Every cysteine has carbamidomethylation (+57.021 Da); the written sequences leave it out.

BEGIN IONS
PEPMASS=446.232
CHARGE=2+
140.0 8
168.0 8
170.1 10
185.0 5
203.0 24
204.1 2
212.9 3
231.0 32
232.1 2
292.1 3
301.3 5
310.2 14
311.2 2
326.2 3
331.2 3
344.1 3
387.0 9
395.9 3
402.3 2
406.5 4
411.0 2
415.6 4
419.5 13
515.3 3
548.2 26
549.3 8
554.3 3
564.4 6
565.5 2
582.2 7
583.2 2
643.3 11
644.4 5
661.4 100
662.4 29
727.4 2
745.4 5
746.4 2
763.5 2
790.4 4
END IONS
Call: TELTHYK
Assignment confidence: 99%
Alternatives: none
Modified residues: none; Calculated mass: 890.4498 Da; Matched intensity: 76%; Protein: DNA topoisomerase 4 subunit A (parC, Q45066); Residues: 619-625
Annotation:
203.0  a2
231.0  b2
292.1  y2-H2O
310.2  y2
326.2  b3-H2O
331.2  y5(2+)
344.1  b3
548.2  y4
549.3  y4 M+1
554.3  a5
564.4  b5-H2O
565.5  b5-H2O M+1
582.2  b5
583.2  b5 M+1
643.3  y5-H2O
661.4  y5
662.4  y5 M+1
727.4  b6-H2O
745.4  b6
746.4  b6 M+1
790.4  y6

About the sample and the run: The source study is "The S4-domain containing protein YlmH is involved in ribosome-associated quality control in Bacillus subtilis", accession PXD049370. This sample is of Bacillus subtilis subsp. subtilis str. 168 origin. Sample details: strain: 168; material: cells; medium: LB; extract: anti-FLAG affinity pull-down, in-gel tryptic digest. Enzymatic digestion was performed using trypsin. Mass spectrometer: Q Exactive Plus. Fragment m/z values are accurate only to about 0.5.